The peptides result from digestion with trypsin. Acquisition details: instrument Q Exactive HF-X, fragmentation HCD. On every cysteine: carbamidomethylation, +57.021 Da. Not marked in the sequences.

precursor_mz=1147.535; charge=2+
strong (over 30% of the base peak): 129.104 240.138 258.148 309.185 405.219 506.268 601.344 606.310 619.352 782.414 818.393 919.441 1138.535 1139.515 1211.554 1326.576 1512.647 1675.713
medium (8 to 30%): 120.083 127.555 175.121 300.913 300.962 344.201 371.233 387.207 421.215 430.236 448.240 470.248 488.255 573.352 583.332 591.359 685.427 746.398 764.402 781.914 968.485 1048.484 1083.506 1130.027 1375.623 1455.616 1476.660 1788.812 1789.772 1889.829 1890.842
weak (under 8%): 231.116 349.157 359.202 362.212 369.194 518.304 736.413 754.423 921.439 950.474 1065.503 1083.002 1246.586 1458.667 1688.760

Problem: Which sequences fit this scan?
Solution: EKFTIYGEDYETPDGTCIR
Confidence: 0.99

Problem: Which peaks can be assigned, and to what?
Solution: 120.083: imm(F), 175.121: y(1), 240.138: b(2)-H2O, 258.148: b(2), 344.201: FTI-H2O internal, 362.212: FTI internal, 387.207: b(3)-H2O, 405.219: b(3), 448.240: y(3), 488.255: b(4)-H2O, 506.268: b(4), 591.359: a(5), 601.344: b(5)-H2O, 606.310: y(5), 619.352: b(5), 754.423: a(6), 764.402: b(6)-H2O, 782.414: b(6), 818.393: y(7), 919.441: y(8), 950.474: b(8)-H2O, 968.485: b(8), 1048.484: y(9), 1065.503: b(9)-H2O, 1083.002: y(18)(2+), 1083.506: b(9), 1138.535: p-H2O(2+), 1211.554: y(10), 1246.586: b(10), 1326.576: y(11), 1375.623: b(11), 1455.616: y(12), 1458.667: b(12)-H2O, 1476.660: b(12), 1512.647: y(13), 1675.713: y(14), 1688.760: b(14), 1788.812: y(15), 1889.829: y(16), 1890.842: y(16) M+1

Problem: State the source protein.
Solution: UDP-glucose 4-epimerase (galE, A0AAW9JYU7, Carnobacterium maltaromaticum), residues 203 to 221.